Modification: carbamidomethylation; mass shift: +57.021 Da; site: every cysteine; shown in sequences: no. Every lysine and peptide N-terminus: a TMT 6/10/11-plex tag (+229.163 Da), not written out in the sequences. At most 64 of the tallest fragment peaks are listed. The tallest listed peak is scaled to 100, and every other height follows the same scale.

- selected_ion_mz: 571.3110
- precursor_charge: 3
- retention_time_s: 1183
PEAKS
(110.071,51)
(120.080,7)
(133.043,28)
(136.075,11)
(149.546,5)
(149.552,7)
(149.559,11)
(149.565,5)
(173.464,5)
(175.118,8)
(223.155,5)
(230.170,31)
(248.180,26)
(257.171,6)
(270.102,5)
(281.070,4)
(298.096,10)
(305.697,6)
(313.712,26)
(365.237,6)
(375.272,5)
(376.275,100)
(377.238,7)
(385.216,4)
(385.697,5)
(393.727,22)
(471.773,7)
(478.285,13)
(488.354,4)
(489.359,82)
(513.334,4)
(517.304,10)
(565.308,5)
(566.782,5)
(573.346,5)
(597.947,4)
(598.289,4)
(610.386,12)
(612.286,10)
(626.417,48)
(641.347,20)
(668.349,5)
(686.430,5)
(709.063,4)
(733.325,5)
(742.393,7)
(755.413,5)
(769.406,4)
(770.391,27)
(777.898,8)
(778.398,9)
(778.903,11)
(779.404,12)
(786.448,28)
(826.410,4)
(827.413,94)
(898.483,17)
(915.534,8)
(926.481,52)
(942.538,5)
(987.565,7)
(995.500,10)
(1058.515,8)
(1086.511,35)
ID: FTYEGVCHIK (almost certain, 99%)
Matched intensity: 76%; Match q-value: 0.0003; Protein: Uncharacterized protein (CTHT_0025630, G0S611); Residues: 257-266; Order not shown by the fragments: none
Identified fragments:
- 376.275: y1
- 489.359: y2
- 626.417: y3
- 313.712: y3^2
- 786.448: y4
- 393.727: y4^2
- 942.538: y6
- 471.773: y6^2
- 668.349: y9^2
- 377.238: b1
- 478.285: b2
- 641.347: b3
- 770.391: b4
- 827.413: b5
- 926.481: b6
- 1086.511: b7
- 612.286: b8^2
- 385.216: y4-NH3^2
- 742.393: a4
- 898.483: a6
- 1058.515: a7
- 565.308: prec-H2O^3
- 270.102: int(CH-CO)
- 298.096: int(CH)
- 110.071: H immonium
- 120.080: F immonium
- 133.043: C(cam) immonium
- 136.075: Y immonium
- 230.170: cleaved tag

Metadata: Origin (species): Thermochaetoides thermophila. Experimental condition: strain: CGMCC 3.17990; material: mycelium; medium: CCM medium; time: 3 days growth; temperature: 30, 50 and 55 °C mixed in one TMT set; fraction: 12. The peptides result from digestion with trypsin. The mass spectrometer used was Q Exactive Plus, with HCD as the fragmentation method.